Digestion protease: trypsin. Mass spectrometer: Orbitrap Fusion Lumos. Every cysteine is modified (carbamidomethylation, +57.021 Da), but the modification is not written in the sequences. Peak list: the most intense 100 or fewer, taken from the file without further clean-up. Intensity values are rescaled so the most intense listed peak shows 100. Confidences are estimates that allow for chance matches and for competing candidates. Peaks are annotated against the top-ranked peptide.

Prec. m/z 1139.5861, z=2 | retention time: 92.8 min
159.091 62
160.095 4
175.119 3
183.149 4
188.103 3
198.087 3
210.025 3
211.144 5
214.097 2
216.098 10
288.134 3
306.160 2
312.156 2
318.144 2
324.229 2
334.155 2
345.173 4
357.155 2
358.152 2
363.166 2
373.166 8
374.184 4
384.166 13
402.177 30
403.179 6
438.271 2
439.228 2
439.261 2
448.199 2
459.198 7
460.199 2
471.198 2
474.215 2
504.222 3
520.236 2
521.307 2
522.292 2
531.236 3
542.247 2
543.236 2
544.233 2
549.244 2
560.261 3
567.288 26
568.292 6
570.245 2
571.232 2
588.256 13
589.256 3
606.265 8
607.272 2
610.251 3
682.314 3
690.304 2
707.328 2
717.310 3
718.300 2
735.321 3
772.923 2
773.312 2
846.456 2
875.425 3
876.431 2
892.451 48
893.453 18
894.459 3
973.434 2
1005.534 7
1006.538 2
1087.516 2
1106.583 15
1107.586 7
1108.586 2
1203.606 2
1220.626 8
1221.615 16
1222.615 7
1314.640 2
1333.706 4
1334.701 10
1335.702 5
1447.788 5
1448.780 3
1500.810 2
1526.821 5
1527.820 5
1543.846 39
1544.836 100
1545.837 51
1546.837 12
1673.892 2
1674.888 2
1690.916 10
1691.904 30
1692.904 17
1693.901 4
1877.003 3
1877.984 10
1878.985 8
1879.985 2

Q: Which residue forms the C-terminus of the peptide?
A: R (arginine).

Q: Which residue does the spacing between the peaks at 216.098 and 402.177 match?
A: Difference 186.079, in line with tryptophan (W) (residue mass 186.079).

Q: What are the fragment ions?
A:
m/z 175.119: y1
m/z 439.228: y3
m/z 567.288: y4
m/z 682.314: y5
m/z 892.451: y7
m/z 1005.534: y8
m/z 1106.583: y9
m/z 1220.626: y10
m/z 1333.706: y11
m/z 1543.846: y13
m/z 1690.916: y14
m/z 1877.003: y15
m/z 216.098: b2
m/z 402.177: b3
m/z 588.256: b4
m/z 735.321: b5
m/z 875.425: y7-NH3
m/z 1203.606: y10-NH3
m/z 1526.821: y13-NH3
m/z 1673.892: y14-NH3
m/z 198.087: b2-H2O
m/z 384.166: b3-H2O
m/z 570.245: b4-H2O
m/z 571.232: b4-NH3
m/z 717.310: b5-H2O
m/z 718.300: b5-NH3
m/z 188.103: a2
m/z 374.184: a3
m/z 560.261: a4
m/z 707.328: a5
m/z 183.149: internal-PL-CO
m/z 211.144: internal-PL
m/z 288.134: internal-TW
m/z 306.160: internal-WF-CO
m/z 324.229: internal-PLL
m/z 334.155: internal-WF
m/z 345.173: internal-WW-CO
m/z 373.166: internal-WW
m/z 438.271: internal-PLLN
m/z 474.215: internal-TWW
m/z 520.236: internal-WWF
m/z 159.091: imm. W
m/z 160.095: imm. W isotope
m/z 403.179: b3 isotope
m/z 568.292: y4 isotope
m/z 589.256: b4 isotope
m/z 876.431: y7-NH3 isotope
m/z 893.453: y7 isotope
m/z 894.459: y7 2nd isotope
m/z 1006.538: y8 isotope
m/z 1107.586: y9 isotope
m/z 1108.586: y9 2nd isotope
m/z 1527.820: y13-NH3 isotope
m/z 1674.888: y14-NH3 isotope

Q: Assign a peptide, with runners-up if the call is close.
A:
1. NTWWFPLLNTIPLDQYTR [99%]

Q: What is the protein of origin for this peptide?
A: EF-hand calcium-binding domain containing protein (EHI_060740, C4MBE2), residues 42 to 59.

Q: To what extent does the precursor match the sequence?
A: The deviation from the calculated m/z of 1139.5864 is -0.3 ppm.